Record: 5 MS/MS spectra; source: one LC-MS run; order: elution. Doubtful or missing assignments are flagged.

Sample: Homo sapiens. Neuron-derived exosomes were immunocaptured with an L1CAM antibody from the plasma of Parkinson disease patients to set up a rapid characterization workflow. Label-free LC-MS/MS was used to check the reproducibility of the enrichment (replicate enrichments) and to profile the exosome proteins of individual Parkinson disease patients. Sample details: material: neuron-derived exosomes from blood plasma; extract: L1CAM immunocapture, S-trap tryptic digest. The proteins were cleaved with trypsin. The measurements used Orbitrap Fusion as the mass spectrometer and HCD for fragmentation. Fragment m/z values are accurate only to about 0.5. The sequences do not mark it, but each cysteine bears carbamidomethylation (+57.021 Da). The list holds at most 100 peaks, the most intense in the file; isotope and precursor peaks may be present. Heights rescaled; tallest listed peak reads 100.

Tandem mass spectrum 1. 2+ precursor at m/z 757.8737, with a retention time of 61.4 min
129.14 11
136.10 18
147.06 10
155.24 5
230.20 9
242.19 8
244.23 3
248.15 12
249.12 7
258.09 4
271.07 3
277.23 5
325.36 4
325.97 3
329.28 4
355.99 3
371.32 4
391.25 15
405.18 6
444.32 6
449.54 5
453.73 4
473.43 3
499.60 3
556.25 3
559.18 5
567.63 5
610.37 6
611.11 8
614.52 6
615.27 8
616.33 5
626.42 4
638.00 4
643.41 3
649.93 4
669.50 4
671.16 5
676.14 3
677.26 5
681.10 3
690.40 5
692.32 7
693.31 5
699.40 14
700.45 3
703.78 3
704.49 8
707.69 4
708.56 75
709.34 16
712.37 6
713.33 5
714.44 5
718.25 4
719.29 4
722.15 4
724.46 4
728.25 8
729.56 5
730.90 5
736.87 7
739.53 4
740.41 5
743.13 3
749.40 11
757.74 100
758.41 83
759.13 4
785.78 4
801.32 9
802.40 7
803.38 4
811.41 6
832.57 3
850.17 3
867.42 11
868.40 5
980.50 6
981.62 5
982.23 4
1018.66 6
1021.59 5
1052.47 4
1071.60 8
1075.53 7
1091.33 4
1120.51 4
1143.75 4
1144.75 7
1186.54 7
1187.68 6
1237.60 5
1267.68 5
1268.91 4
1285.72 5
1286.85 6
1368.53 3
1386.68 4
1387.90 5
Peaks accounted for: 147.06 [y1+ +K] | 248.15 [y2+ +T] | 724.46 [y6+] | 811.41 [y7+ +S] | 1071.60 [y9+ +ME] | 1186.54 [y10+ +D] | 1285.72 [y11+ +V] | 1386.68 [y12+ +T] | 230.20 [b2+ +KT] | 329.28 [b3+ +V] | 444.32 [b4+ +D] | 704.49 [b6+ +ME] | 1021.59 [b9+ +STE] | 1120.51 [b10+ +V] | 129.14 [y1-H2O+] | 1187.68 [y10+ isotope]
Proposed peptide: KTVDMESTEVFTK
Reliability: 90%
Not ruled out: none in contention
Mods: none
Elemental formula: C65H107N15O24S
Bonds covered: 10 of 12
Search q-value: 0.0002
From protein: Alpha-S2-casein (CSN1S2, P02663)
Position in protein: 152-164
Organism: Bos taurus
Neutral mass: 1513.733 Da
Residues whose order the peaks leave open: M5-E6, T8-E9

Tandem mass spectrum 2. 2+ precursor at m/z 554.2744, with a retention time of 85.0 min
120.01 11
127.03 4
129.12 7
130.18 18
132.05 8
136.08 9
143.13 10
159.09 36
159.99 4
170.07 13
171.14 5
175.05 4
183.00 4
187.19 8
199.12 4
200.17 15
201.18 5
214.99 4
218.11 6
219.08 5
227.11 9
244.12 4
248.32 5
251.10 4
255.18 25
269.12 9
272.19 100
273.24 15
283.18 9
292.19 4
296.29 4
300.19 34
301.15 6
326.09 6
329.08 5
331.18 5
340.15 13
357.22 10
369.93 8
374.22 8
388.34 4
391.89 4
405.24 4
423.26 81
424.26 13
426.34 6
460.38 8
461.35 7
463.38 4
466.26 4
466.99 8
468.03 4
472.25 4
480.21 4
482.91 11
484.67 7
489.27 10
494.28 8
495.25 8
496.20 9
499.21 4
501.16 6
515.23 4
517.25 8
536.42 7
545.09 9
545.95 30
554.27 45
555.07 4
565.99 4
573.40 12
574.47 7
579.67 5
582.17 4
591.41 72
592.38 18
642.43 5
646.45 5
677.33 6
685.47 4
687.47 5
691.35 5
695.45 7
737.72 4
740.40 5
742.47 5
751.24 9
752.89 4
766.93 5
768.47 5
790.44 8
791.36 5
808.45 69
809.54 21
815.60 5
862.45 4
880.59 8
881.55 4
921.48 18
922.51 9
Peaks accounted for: 175.05 [y1+ +R] | 331.18 [y2+ +R] | 388.34 [y3+ +G] | 517.25 [y4+ +E] | 677.33 [y5+ +C] | 808.45 [y6+ +M] | 921.48 [y7+ +L] | 187.19 [b2+ +VS] | 300.19 [b3+ +L] | 591.41 [b5+ +MC] | 790.44 [y6-H2O+] | 573.40 [b5-H2O+] | 159.09 [a2+] | 272.19 [a3+] | 592.38 [b5+ isotope] | 809.54 [y6+ isotope] | 922.51 [y7+ isotope]
Proposed peptide: VSLMCEGRR
Reliability: 95%
Not ruled out: none in contention
Mods: only the fixed ones
Elemental formula: C43H78N16O14S2
Bonds covered: 7 of 8
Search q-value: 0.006
From protein: Synaptotagmin-10 (SYT10, Q6XYQ8)
Position in protein: 405-413
Organism: Homo sapiens
Neutral mass: 1106.534 Da
Residues whose order the peaks leave open: V1-S2

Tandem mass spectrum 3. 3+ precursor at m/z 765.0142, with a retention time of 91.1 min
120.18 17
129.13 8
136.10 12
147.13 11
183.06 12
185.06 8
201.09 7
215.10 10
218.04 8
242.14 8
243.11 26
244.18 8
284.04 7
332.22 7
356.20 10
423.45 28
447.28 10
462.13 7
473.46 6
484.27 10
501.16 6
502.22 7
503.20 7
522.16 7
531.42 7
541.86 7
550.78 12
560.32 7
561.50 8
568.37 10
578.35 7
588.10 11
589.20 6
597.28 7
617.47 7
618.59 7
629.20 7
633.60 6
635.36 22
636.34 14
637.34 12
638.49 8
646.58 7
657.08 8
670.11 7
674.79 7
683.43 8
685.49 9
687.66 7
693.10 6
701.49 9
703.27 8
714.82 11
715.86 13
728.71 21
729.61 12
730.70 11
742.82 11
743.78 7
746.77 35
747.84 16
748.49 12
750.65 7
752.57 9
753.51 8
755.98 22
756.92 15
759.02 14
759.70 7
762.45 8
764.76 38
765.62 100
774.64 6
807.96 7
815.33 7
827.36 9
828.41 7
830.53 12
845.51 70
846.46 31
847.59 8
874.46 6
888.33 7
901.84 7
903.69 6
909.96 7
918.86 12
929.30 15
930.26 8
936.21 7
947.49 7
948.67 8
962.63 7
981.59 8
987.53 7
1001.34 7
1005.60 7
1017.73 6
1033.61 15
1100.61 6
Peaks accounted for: 147.13 [y1+ +K] | 447.28 [y4+ +ENG] | 578.35 [y5+ +M] | 635.36 [y6+ +G] | 748.49 [y7+ +L] | 845.51 [y8+ +P] | 423.45 [y8++] | 1033.61 [y10+ +ST] | 597.28 [y11++ +C] | 243.11 [b2+ +LE] | 484.27 [b4+ +LQ] | 701.49 [b6+ +GC] | 1100.61 [b10+] | 129.13 [y1-H2O+] | 560.32 [y5-H2O+] | 846.46 [y8+ isotope]
Proposed peptide: LELQGCEVNGCSTPLGMENGK
Reliability: 99%
Not ruled out: none in contention
Mods: only the fixed ones
Elemental formula: C92H153N27O35S3
Bonds covered: 11 of 20
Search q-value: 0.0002
From protein: Coagulation factor V (F5, P12259)
Position in protein: 2056-2076
Organism: Homo sapiens
Neutral mass: 2292.021 Da
Residues whose order the peaks leave open: L1-E2, L3-Q4, G5-C6, E7-G10, S12-T13, E18-G20

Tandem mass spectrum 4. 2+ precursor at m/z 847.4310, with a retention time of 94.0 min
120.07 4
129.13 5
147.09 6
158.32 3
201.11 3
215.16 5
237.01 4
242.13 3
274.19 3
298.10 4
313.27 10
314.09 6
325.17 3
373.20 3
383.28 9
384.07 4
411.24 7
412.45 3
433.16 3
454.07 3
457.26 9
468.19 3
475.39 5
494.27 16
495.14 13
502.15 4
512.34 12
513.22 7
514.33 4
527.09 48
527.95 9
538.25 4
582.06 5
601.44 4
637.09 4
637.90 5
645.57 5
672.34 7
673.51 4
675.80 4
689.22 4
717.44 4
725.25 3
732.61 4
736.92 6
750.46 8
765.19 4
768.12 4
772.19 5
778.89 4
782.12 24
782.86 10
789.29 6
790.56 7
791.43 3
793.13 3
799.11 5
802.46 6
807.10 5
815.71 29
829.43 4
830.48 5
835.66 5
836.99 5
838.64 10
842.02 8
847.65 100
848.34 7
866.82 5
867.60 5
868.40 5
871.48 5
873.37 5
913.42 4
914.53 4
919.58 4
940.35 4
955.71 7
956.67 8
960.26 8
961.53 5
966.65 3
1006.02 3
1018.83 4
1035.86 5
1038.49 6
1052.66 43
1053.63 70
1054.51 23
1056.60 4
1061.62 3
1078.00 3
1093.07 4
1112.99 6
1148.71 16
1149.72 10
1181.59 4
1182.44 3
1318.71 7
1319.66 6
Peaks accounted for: 147.09 [y1+ +K] | 475.39 [y4+ +SQI] | 790.56 [y7+ +ISD] | 1061.62 [y10+ +TGI] | 1148.71 [y11+ +S] | 1318.71 [y13+ +GL] | 782.12 [y15++ +PM(+15.99)] | 433.16 [b4+] | 129.13 [y1-H2O+] | 242.13 [y2-H2O+] | 457.26 [y4-H2O+] | 201.11 [a2+] | 838.64 [precursor-H2O++] | 1149.72 [y11+ isotope] | 1319.66 [y13+ isotope]
Proposed peptide: MPM(+15.99)GLSTGIISDSQIK
Reliability: 65%
Not ruled out: M(+15.99)PMGLSTGIISDSQIK - 20%
From protein: Coagulation factor V (F5, P12259)
Position in protein: 1909-1924
Organism: Homo sapiens
Neutral mass: 1692.847 Da

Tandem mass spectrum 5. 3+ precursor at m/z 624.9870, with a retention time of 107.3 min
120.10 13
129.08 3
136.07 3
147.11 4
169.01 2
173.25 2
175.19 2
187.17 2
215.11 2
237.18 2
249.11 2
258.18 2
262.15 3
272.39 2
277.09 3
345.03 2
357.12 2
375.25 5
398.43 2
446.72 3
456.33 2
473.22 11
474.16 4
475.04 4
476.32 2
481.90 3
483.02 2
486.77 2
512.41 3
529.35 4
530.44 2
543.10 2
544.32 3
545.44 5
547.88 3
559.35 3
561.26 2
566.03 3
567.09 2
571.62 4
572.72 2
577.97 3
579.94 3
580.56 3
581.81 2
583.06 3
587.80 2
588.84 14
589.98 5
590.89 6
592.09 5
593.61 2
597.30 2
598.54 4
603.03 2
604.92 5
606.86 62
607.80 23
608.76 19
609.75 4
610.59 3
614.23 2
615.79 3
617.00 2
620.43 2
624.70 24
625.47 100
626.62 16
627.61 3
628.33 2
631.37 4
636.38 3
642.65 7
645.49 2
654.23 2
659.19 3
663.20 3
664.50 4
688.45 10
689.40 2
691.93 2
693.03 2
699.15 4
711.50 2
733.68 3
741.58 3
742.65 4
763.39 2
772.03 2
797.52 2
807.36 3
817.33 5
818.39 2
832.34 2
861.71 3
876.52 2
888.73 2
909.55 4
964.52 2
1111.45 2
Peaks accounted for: 175.19 [y1+ +R] | 473.22 [y4+ +PSN] | 544.32 [y5+ +A] | 631.37 [y6+ +S] | 688.45 [y7+ +G] | 817.33 [y8+ +E] | 964.52 [y9+ +F] | 215.11 [b2+ +IT] | 909.55 [b10+] | 187.17 [a2+] | 120.10 [immonium F] | 474.16 [y4+ isotope] | 689.40 [y7+ isotope] | 818.39 [y8+ isotope]
Proposed peptide: ITGLDAAGPLFEGSAPSNR
Reliability: 99%
Not ruled out: none in contention
Mods: none
Elemental formula: C81H129N23O28
Bonds covered: 8 of 18
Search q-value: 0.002
From protein: Hepatic triacylglycerol lipase (LIPC, P11150)
Position in protein: 190-208
Organism: Homo sapiens
Neutral mass: 1871.939 Da
Residues whose order the peaks leave open: I1-T2, G3-L10, P16-N18